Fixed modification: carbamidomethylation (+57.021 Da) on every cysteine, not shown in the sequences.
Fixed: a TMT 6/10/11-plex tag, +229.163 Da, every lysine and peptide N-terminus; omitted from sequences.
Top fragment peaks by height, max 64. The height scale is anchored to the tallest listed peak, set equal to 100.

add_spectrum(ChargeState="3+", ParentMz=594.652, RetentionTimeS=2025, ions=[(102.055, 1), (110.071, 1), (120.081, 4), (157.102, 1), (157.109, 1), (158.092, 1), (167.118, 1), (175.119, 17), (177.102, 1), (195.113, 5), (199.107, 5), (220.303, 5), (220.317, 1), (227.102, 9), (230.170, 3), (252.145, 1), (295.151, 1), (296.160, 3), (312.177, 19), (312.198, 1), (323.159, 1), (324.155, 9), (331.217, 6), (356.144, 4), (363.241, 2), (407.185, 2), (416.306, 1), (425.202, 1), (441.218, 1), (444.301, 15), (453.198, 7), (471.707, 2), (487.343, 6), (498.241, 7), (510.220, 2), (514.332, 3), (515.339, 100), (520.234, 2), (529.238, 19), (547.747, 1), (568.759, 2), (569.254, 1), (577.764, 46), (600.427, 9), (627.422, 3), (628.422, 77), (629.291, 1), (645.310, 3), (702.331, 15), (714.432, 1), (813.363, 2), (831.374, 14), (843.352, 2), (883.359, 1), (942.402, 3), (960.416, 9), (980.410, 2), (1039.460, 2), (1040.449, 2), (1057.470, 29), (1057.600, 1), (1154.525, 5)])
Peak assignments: 515.339 = b_3, 628.422 = b_4, 577.764 = y_10++, 1057.470 = y_9, 529.238 = y_9++, 312.177 = y_2, 175.119 = y_1, 444.301 = b_2, 702.331 = y_6, 831.374 = y_7, 960.416 = y_8, 324.155 = int. PPE, 227.102 = int. PE, 600.427 = a_4, 498.241 = y_4, 453.198 = int. PPEE, 487.343 = a_3, 331.217 = b_1, 195.113 = int. PP, 1154.525 = y_10, 199.107 = int. PE-CO, 356.144 = int. PEE, 120.081 = imm. F, 645.310 = y_5, 230.170 = whole tag, 942.402 = y_8-H2O, 407.185 = y_7-H2O++, 568.759 = y_10-H2O++, 510.220 = int. PPEEG, 1040.449 = y_9-NH3, 813.363 = y_7-H2O, 471.707 = y_8-H2O++, 1039.460 = y_9-H2O, 520.234 = y_9-H2O++, 167.118 = int. PP-CO, 102.055 = imm. E, 110.071 = imm. H, 157.109 = y_1-H2O, 158.092 = y_1-NH3, 295.151 = y_2-NH3, 416.306 = a_2, 323.159 = y_5++, 569.254 = y_10-NH3++, 441.218 = y_3
Best match: TLAIPPEEGFGEHR
Match probability: 0.99
Close rivals: none in contention
PTMs: only the fixed ones
Molecular formula: C77[13C]4H125N20[15N]O24
Explained intensity: 94%
Source protein: Peptidyl-prolyl cis-trans isomerase (DQK91_18360, A0A6P1ZF70)
Protein positions: 60-73
Species: Oceanidesulfovibrio marinus
Order taken from the database: none

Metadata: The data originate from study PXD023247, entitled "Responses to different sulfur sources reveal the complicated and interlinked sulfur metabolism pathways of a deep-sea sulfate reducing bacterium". organism=Oceanidesulfovibrio marinus. The sample: run type: fraction series; strain: CS1; material: cells. The proteins underwent trypsin digestion. Precursors were fragmented using HCD; instrument: Q Exactive Plus.